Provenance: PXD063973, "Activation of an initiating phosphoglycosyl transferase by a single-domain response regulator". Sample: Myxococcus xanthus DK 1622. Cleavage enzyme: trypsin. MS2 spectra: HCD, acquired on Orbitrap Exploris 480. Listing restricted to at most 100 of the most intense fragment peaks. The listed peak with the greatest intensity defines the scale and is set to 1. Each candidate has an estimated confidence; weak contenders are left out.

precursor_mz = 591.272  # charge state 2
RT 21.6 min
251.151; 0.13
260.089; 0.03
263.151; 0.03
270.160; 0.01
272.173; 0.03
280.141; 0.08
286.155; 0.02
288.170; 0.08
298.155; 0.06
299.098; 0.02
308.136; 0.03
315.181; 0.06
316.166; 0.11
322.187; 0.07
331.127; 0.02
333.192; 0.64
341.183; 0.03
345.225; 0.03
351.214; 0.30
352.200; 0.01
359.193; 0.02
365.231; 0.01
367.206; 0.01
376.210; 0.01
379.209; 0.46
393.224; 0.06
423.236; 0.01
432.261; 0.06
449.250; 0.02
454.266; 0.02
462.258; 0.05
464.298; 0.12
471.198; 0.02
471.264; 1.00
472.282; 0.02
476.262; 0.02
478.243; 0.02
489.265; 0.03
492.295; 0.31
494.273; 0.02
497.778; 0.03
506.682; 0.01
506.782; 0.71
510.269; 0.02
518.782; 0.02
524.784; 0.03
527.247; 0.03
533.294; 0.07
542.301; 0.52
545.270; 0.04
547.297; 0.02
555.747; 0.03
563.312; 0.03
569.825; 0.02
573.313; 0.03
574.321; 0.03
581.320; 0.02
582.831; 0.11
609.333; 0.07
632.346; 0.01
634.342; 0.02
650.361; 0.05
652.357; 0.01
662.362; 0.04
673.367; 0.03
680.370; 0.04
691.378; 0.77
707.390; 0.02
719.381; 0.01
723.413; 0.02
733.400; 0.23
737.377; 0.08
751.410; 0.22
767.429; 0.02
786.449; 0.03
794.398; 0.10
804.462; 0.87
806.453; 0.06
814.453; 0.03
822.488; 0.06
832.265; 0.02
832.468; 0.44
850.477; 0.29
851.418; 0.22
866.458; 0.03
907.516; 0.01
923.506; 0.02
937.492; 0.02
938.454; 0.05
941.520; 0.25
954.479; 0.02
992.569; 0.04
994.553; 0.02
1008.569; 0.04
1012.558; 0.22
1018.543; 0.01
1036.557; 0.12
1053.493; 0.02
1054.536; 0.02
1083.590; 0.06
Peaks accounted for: 345.225 (y3), 476.262 (y4), 533.294 (y5), 737.377 (y7), 794.398 (y8), 851.418 (y9), 938.454 (y10), 1053.493 (y11), 527.247 (y11(2+)), 555.747 (y12(2+)), 331.127 (b4)
Sequence: AGN[Deamidated]SGGFGGMGLR
Match confidence: 85%
Runners-up: none
Mods: deamidation on N3
Elemental formula: C48H76N16O17S
Calculated mass: 1180.5295 Da
Intensity explained: 6%
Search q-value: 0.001
Taxon: Myxococcus xanthus
Measured neutral mass: 1180.529 Da
Stretches of unproven order: F7-G8, G11-R13